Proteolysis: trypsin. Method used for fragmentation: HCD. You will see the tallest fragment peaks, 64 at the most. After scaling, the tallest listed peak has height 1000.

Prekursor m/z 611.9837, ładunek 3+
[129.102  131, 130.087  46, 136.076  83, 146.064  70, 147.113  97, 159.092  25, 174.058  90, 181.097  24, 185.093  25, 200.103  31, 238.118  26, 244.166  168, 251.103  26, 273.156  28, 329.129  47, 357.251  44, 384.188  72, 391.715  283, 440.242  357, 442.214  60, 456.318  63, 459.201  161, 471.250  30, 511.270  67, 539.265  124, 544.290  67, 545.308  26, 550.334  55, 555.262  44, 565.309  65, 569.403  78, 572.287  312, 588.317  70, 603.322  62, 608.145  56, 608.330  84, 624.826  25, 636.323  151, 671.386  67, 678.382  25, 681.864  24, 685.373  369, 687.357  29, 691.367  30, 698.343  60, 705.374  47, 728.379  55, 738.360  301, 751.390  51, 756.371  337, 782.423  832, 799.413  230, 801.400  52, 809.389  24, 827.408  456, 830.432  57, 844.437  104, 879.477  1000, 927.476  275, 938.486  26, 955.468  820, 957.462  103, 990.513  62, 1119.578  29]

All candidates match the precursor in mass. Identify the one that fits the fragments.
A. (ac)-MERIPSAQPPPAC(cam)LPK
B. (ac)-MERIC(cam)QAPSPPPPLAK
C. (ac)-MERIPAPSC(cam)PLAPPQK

Select A ((ac)-MERIPSAQPPPAC(cam)LPK).

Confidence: 99%
Fragment annotation: 147.113: y1, 244.166: y2, 357.251: y3, 588.317: y5, 685.373: y6, 782.423: y7, 391.715: y7^2, 879.477: y8, 440.242: y8^2, 174.058: b1, 459.201: b3, 572.287: b4, 756.371: b6, 827.408: b7, 955.468: b8, 129.102: y1-18, 130.087: y1-17, 990.513: y9-17, 555.262: b4-17, 738.360: b6-18, 146.064: a1, 544.290: a4, 728.379: a6, 799.413: a7, 927.476: a8, 185.093: internal PS, 200.103: internal AQ, 329.129: internal PAC(cam), 384.188: internal PSAQ, 442.214: internal PAC(cam)L, 539.265: internal PPAC(cam)L